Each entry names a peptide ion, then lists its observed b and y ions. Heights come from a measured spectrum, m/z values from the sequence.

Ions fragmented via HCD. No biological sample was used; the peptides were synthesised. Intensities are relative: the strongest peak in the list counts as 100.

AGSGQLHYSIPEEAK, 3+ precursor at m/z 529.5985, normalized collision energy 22
129.066[14] = b2
216.098[4] = b3
218.150[5] = y2
273.119[1] = b4
287.148[19] = y5++
347.193[2] = y3
451.212[2] = b9++
468.737[2] = y8++
507.754[4] = b10++
537.267[5] = y9++
573.288[37] = y5
593.809[7] = y10++
651.321[1] = b7
657.838[4] = y11++
685.323[1] = b13++
686.349[33] = y12++
729.865[100] = y13++
758.376[89] = y14++
773.404[5] = y7
901.416[4] = b9
936.467[4] = y8
1014.500[3] = b10

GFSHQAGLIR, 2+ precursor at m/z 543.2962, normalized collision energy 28
175.119[22] = y1
205.097[10] = b2
288.203[4] = y2
292.129[3] = b3
397.735[70] = y7++
429.188[15] = b4
441.251[85] = y8++
458.309[24] = y4
529.346[57] = y5
557.247[19] = b5
628.284[11] = b6
657.404[100] = y6
685.305[3] = b7
794.463[31] = y7
798.389[10] = b8
881.495[24] = y8
911.473[8] = b9

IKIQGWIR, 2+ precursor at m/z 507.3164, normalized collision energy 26
175.119[5] = y1
242.186[31] = b2
288.203[2] = y2
355.270[13] = b3
386.727[2] = y6++
450.774[48] = y7++
474.282[2] = y3
483.329[3] = b4
531.304[21] = y4
659.362[37] = y5
772.446[100] = y6
839.514[2] = b7
900.541[3] = y7

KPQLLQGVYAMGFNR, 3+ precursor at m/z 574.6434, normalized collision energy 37
175.119[25] = y1
226.155[8] = b2
289.162[6] = y2
290.694[1] = b5++
312.650[1] = y5++
354.214[6] = b3
354.724[3] = b6++
383.235[6] = b7++
432.769[1] = b8++
436.230[15] = y3
467.298[15] = b4
493.252[100] = y4
580.382[28] = b5
624.292[90] = y5
695.329[79] = y6
708.440[13] = b6
765.462[67] = b7
858.393[81] = y7
864.530[48] = b8
957.461[1] = y8
1014.483[6] = y9
1027.594[8] = b9
1098.631[4] = b10

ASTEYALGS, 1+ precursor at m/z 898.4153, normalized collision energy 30
159.076[9] = b2
163.071[9] = y2
260.124[14] = b3
276.155[28] = y3
347.193[11] = y4
389.167[93] = b4
510.256[24] = y5
552.230[96] = b5
623.267[100] = b6
736.351[23] = b7
793.373[8] = b8

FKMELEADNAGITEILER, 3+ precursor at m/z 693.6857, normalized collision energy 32
175.119[13] = y1
276.171[8] = b2
304.162[9] = y2
380.714[4] = y6++
417.246[19] = y3
530.330[30] = y4
536.254[3] = b4
539.747[3] = b9++
575.266[5] = b10++
603.777[1] = b11++
649.338[6] = b5
659.372[30] = y5
760.420[100] = y6
778.380[6] = b6
849.417[4] = b7
873.504[14] = y7
930.525[43] = y8
964.444[8] = b8
1001.563[7] = y9
1078.487[8] = b9
1149.525[3] = b10
1206.546[18] = b11
1319.630[1] = b12

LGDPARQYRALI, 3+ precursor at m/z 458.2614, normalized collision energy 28
132.102[2] = y1
171.113[4] = b2
286.140[3] = b3
495.796[1] = y8++
544.322[100] = y9++
564.799[1] = b10++
601.836[16] = y10++
621.341[2] = b11++
630.346[92] = y11++

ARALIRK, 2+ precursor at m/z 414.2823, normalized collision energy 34
147.113[56] = y1
228.146[22] = b2
299.183[11] = b3
303.214[7] = y2
341.230[56] = b6++
378.764[11] = y6++
412.267[59] = b4
416.298[19] = y3
525.351[70] = b5
529.382[26] = y4
600.419[100] = y5

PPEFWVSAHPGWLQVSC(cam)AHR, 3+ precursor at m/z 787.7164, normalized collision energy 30
175.119[38] = y1
195.113[7] = b2
324.155[20] = b3
471.224[18] = b4
526.253[17] = b9++
543.246[4] = y4
578.788[4] = y9++
603.291[29] = b11++
607.298[4] = y10++
630.278[47] = y5
655.825[100] = y11++
657.303[14] = b5
696.330[21] = b12++
724.354[18] = y12++
729.346[55] = y6
752.872[13] = b13++
756.372[19] = b6
803.389[20] = y14++
816.902[13] = b14++
852.923[25] = y15++
857.405[80] = y7
914.441[29] = b8
945.963[22] = y16++
970.489[45] = y8
1019.497[27] = y17++
1051.500[63] = b9
1084.018[14] = y18++
1132.545[28] = y19++
1156.568[23] = y9
1213.589[17] = y10
1310.642[72] = y11

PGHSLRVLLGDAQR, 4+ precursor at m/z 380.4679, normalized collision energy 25
155.081[1] = b2
175.119[11] = y1
187.611[4] = y3++
245.124[5] = y4++
249.814[4] = b7+++
273.635[1] = y5++
287.508[15] = b8+++
292.140[4] = b3
303.178[33] = y2
324.682[15] = b6++
344.210[2] = b10+++
374.215[81] = y3
382.552[5] = b11+++
430.759[100] = b8++
474.604[2] = y13+++
487.301[13] = b9++
489.242[22] = y4
515.811[21] = b10++
546.263[40] = y5
573.325[26] = b11++
608.844[2] = b12++
614.362[1] = y11++
648.358[2] = b6
659.347[1] = y6
747.426[6] = b7
860.510[3] = b8

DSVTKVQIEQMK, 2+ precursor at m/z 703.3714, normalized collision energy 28
147.113[12] = y1
203.066[12] = b2
278.153[12] = y2
302.135[10] = b3
403.182[35] = b4
406.212[12] = y3
535.254[38] = y4
552.808[40] = y9++
602.342[32] = y10++
630.346[25] = b6
645.858[30] = y11++
648.339[25] = y5
758.404[10] = b7
776.397[50] = y6
871.488[25] = b8
875.466[100] = y7
1000.531[8] = b9
1003.560[45] = y8
1104.608[55] = y9
1128.589[12] = b10

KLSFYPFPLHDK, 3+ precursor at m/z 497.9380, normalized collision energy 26
147.113[1] = y1
262.140[2] = y2
305.171[21] = y5++
320.179[3] = b5++
368.705[14] = b6++
399.199[10] = y3
427.232[14] = y7++
476.287[15] = b4
508.764[2] = y8++
512.283[6] = y4
609.336[100] = y5
625.814[2] = y10++
639.350[82] = b5
673.351[1] = b11++
682.356[2] = y11++
736.403[8] = b6
756.404[9] = y6
853.457[17] = y7
883.471[8] = b7